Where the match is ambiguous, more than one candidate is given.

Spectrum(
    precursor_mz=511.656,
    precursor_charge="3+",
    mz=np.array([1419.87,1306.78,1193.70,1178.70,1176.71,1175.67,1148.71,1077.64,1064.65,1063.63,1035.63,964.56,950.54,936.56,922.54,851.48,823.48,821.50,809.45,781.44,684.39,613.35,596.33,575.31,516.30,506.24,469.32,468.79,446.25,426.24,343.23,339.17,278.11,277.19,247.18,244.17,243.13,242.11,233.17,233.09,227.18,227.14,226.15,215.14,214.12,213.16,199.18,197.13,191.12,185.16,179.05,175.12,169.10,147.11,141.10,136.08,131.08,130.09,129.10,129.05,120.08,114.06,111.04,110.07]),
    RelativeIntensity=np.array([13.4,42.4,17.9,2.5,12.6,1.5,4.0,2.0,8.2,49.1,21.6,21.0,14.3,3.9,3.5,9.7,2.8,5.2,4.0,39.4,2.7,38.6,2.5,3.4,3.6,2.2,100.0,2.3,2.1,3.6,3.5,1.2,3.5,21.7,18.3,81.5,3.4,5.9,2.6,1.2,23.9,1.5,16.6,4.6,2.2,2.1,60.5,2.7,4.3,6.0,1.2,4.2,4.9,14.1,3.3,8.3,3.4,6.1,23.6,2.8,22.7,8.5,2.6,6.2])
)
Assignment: LLIEQNRPLLVPK
Posterior probability: 99%
Next best: n/a
PTMs: none | Molecular formula: C71H125N19O18 | Monoisotopic mass: 1531.9450 Da | Organism: Nematostella vectensis | Order not fixed by the main ion series: Q5-P8
Fragment ions: 129.10 is y1-H2O, 130.09 is y1-NH3, 147.11 is y1, 199.18 is a2, 226.15 is y2-H2O, 227.14 is y2-NH3, 227.18 is b2, 244.17 is y2, 343.23 is y3, 936.56 is a8, 964.56 is b8, 1064.65 is y9, 1077.64 is b9, 1193.70 is y10, 1306.78 is y11, 1419.87 is y12

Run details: Source organism: Nematostella vectensis. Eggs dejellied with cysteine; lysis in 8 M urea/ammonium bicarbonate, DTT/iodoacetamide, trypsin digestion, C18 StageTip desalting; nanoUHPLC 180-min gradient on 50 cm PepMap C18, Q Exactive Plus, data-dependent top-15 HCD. Enzyme used for proteolysis: trypsin. Processing: isotope clusters collapsed and converted to charge 1; other peaks left as measured.